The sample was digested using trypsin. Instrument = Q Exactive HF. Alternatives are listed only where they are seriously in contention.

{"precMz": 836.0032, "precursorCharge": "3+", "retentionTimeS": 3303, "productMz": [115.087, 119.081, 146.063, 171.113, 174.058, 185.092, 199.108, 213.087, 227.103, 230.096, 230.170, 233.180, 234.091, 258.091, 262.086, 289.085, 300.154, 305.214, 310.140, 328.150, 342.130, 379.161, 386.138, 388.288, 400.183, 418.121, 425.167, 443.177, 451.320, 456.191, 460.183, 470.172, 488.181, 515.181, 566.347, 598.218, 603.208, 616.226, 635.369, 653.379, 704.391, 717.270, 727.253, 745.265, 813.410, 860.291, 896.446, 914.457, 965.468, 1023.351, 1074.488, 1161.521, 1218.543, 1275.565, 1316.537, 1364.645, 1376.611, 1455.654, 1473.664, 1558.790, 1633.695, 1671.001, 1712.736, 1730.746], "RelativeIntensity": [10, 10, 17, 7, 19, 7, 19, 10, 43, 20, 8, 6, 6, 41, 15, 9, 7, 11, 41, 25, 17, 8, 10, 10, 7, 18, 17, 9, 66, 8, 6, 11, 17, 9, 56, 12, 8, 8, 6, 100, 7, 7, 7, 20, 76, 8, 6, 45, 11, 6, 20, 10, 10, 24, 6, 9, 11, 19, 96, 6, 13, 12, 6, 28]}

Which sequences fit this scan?
[+42.0106]-MDPETC[+57.0215]PC[+57.0215]PTGGSC[+57.0215]TC[+57.0215]SDK[+304.2071]
Chance of being right: 0.99
Alternative assignments: none

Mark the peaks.
146.063 = a1; 171.113 = internal PT-CO; 174.058 = b1; 185.092 = internal DP-CO; 199.108 = internal PT; 213.087 = internal DP; 227.103 = internal PE; 230.096 = internal C[+57.0215]P-CO; 234.091 = internal TC[+57.0215]-CO; 258.091 = internal C[+57.0215]P; 262.086 = internal TC[+57.0215]; 289.085 = b2; 305.214 = whole tag; 310.140 = internal PET-H2O; 328.150 = internal PET; 342.130 = internal DPE; 386.138 = b3; 400.183 = internal PTGGS; 418.121 = internal C[+57.0215]PC[+57.0215]; 443.177 = internal DPET; 451.320 = y1; 456.191 = internal PC[+57.0215]PT; 488.181 = internal PETC[+57.0215]; 515.181 = b4; 566.347 = y2; 598.218 = b5-H2O; 616.226 = b5; 635.369 = y3-H2O; 653.379 = y3; 745.265 = internal PETC[+57.0215]PC[+57.0215]; 813.410 = y4; 896.446 = y5-H2O; 914.457 = y5; 1074.488 = y6; 1161.521 = y7; 1218.543 = y8; 1275.565 = y9; 1376.611 = y10; 1455.654 = y11-H2O; 1473.664 = y11; 1633.695 = y12; 1712.736 = y13-H2O; 1730.746 = y13